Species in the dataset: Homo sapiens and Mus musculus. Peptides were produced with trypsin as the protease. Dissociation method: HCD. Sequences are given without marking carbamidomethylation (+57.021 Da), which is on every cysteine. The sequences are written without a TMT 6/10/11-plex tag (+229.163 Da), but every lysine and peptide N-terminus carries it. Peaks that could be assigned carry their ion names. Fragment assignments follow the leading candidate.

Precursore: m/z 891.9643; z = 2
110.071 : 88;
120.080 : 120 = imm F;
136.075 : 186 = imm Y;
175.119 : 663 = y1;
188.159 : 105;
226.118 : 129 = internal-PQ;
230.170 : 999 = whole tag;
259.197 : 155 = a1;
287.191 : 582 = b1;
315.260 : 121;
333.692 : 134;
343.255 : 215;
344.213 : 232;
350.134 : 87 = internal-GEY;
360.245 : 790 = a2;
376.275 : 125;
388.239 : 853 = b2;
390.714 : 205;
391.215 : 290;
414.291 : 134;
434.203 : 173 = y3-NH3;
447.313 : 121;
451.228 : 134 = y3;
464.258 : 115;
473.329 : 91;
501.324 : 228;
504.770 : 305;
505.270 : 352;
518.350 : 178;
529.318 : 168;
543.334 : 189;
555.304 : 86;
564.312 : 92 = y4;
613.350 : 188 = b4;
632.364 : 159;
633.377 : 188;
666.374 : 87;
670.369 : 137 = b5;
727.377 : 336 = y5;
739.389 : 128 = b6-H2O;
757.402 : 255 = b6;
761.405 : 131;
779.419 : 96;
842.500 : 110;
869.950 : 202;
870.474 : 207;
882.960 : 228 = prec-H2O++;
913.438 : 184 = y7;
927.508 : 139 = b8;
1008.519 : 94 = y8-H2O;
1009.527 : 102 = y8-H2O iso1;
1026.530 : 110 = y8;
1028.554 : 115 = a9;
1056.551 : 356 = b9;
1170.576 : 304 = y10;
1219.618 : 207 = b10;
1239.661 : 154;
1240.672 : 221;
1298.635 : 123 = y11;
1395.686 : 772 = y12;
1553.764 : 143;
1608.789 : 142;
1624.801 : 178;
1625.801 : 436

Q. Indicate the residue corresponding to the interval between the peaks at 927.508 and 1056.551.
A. The two peaks differ by 129.043; this matches glutamate (E), residue mass 129.043.

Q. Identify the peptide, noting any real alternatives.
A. GTPQGSLGEYLFER [confident]

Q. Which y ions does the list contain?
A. y1, y3, y4, y5, y7, y8, y10, y11 and y12.

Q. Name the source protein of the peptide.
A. Ferritin (Ftl2, Q3ULW5, Mus musculus), residues 164 to 177.

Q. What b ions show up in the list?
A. b1, b2, b4, b5, b6, b8, b9 and b10.